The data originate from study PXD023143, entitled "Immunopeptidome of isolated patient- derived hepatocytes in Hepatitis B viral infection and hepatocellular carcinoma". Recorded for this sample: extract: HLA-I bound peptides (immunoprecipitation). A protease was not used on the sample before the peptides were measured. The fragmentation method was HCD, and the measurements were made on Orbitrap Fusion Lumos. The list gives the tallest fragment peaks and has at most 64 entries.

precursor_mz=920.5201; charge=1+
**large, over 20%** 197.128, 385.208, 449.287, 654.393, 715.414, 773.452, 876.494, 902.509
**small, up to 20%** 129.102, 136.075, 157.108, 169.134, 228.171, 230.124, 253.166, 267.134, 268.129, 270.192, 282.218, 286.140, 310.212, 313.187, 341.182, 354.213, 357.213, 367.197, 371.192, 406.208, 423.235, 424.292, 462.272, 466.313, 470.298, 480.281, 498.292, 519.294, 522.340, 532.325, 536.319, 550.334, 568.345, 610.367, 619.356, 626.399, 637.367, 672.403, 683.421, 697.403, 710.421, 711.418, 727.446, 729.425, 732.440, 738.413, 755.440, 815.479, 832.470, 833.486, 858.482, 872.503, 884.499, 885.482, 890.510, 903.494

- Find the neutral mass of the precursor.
  919.513 Da, from (m/z − 1.00728) × 1.

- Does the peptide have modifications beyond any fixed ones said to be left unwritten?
  No, none.

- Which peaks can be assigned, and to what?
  [(267.134, "y2"), (286.140, "b3"), (310.212, "PVI internal"), (357.213, "a4"), (367.197, "b4-H2O"), (385.208, "b4"), (423.235, "y3"), (466.313, "PVIR internal"), (470.298, "a5"), (480.281, "b5-H2O"), (498.292, "b5"), (519.294, "y4-NH3"), (536.319, "y4"), (626.399, "a6"), (637.367, "b6-NH3"), (654.393, "b6"), (715.414, "y6-NH3"), (727.446, "a7"), (732.440, "y6"), (738.413, "b7-NH3"), (755.440, "b7"), (815.479, "y7-H2O"), (833.486, "y7"), (902.509, "p-H2O"), (903.494, "p-NH3")]

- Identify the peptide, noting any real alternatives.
  STPVIRTF
Est. probability: 0.99
Close rivals: -

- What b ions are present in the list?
  b3, b4, b5, b6 and b7.

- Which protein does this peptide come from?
  Constitutive coactivator of PPAR-gamma-like protein 1 (FAM120A, Q9NZB2), residues 990 to 997.

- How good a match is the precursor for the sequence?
  From the calculated m/z, 920.5200, an error of +0.1 ppm follows.